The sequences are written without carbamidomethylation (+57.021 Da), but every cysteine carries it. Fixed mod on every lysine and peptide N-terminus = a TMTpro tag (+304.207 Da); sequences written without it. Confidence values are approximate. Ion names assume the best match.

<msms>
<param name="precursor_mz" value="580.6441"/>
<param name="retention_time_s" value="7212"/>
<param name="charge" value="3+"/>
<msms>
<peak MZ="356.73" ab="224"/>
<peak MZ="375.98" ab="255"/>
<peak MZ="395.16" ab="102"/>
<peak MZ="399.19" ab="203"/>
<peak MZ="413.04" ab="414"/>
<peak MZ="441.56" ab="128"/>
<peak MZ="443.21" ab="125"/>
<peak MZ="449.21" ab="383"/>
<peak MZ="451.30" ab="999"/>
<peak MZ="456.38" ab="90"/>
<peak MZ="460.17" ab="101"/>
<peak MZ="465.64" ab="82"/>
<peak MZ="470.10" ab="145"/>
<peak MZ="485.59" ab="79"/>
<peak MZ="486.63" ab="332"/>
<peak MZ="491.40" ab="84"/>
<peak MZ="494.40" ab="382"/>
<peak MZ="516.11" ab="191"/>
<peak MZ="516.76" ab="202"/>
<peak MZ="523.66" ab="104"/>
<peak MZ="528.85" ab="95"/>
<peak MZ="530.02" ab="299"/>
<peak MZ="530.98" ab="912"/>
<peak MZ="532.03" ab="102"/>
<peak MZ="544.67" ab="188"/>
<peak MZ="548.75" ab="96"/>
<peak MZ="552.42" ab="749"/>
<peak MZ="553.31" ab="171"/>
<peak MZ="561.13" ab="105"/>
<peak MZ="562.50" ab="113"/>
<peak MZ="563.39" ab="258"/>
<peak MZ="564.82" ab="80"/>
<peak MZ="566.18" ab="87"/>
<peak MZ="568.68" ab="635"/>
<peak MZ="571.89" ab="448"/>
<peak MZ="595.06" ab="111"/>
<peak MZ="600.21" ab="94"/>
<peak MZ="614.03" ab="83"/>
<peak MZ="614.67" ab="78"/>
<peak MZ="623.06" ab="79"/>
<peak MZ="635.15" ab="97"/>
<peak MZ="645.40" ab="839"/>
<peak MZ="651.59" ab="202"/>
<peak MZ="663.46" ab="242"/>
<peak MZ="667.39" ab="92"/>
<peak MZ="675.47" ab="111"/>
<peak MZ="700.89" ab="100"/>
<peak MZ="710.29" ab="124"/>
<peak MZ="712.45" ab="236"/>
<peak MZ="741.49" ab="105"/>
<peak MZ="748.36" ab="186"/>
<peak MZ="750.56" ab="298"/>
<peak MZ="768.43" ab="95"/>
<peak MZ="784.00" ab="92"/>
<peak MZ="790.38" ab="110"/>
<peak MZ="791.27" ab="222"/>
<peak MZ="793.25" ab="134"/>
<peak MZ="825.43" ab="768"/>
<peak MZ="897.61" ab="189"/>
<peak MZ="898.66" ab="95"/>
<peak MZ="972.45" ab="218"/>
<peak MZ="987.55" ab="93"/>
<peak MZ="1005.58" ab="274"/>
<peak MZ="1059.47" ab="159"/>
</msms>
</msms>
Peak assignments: y1 (451.30) | y2 (552.42) | y4 (768.43) | b4 (825.43) | b4²⁺ (413.04) | b5 (972.45) | b5²⁺ (486.63) | b6 (1059.47) | b7²⁺ (595.06) | y3-H2O (663.46) | y2 M+1 (553.31)
Peptide call: M[+15.9949]MEIFSETK, probability 0.55; else MM[+15.9949]EIFSETK, probability 0.40

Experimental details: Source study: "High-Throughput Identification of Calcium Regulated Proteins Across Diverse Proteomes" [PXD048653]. Organism(s): Homo sapiens. Sample details: strain: HEK293T; material: cell lysate, soluble fraction after heating; treatment: thermal gradient 42-62 °C (PISA); fraction: 2. The proteins underwent trypsin digestion. These are CID spectra acquired on Orbitrap Eclipse. Fragment m/z values are accurate only to about 0.5.